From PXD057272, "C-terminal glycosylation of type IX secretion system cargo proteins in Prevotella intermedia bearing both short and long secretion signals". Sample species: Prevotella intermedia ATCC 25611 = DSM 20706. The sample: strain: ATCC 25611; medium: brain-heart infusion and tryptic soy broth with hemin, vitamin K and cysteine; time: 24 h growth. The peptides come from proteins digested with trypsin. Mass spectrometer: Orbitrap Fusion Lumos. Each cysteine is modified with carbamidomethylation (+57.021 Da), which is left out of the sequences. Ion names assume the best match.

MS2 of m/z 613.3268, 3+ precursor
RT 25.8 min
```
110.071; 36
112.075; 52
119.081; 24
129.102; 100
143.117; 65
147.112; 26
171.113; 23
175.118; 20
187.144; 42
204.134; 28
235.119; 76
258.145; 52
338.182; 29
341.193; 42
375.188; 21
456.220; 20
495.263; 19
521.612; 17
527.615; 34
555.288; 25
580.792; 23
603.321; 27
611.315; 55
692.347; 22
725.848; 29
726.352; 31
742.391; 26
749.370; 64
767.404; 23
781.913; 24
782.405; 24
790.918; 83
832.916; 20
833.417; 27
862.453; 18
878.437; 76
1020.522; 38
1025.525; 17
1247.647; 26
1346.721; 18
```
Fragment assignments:
Imm-H	110.07
y1-H2O	129.10
int IG-CO	143.12
y1	147.11
int IG	171.11
y2	204.13
int PH	235.12
b2	258.15
y3	341.19
y7 2+	375.19
y4	456.22
y14 3+	495.26
y15 3+	527.62
y5	555.29
y6	692.35
y14 2+	742.39
y7	749.37
y15-H2O 2+	781.91
y15-NH3 2+	782.41
y15 2+	790.92
y8	862.45
y10	1020.52
y12	1247.65
y13	1346.72
Interpretation: TK(fo)PHVNIGTIGHVDHGK
Confidence: more likely than not
Next best: T(fo)KPHVNIGTIGHVDHGK (less likely)
From protein: Elongation factor Tu (tuf, A0A2G9IHV0)